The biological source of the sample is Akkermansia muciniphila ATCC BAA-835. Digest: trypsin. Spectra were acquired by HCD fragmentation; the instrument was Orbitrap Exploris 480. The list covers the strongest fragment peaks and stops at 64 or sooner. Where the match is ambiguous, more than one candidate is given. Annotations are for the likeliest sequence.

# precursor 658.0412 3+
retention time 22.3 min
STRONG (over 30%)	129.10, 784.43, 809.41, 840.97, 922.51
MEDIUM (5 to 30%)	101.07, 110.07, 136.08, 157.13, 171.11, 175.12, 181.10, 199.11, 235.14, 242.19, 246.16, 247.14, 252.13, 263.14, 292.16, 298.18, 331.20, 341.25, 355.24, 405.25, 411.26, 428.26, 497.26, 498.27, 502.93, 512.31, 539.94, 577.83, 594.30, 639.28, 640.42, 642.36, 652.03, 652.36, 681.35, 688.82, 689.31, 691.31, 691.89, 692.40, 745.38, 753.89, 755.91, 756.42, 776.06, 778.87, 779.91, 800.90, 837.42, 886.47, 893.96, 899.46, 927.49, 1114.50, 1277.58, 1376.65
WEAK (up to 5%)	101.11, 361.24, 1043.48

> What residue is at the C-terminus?
Arginine, i.e. R.

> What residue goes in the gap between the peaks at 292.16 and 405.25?
Observed 113.09, residue mass 113.08, matched to leucine or isoleucine (L/I).

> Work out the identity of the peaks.
175.12,y1
428.26,y7++
577.83,y10++
642.36,y11++
691.89,y12++
755.91,y13++
784.43,y14++
840.97,y15++
922.51,y16++
292.16,b2
405.25,b3
101.11,a1
652.03,precursor-H2O+++
652.36,precursor-NH3+++
171.11,int(IG)
101.07,imm Q
136.08,imm Y

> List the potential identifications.
KYIGQVEAIDRVTVQPR
Match probability: 0.99
Next best: n/a

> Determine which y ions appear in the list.
y1, y7, y10, y11, y12, y13, y14, y15 and y16.

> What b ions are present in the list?
b2 and b3.

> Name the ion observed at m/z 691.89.
m/z 691.89 is labelled y12++, which refers to the last 12 residues (VEAIDRVTVQPR), charge 2+.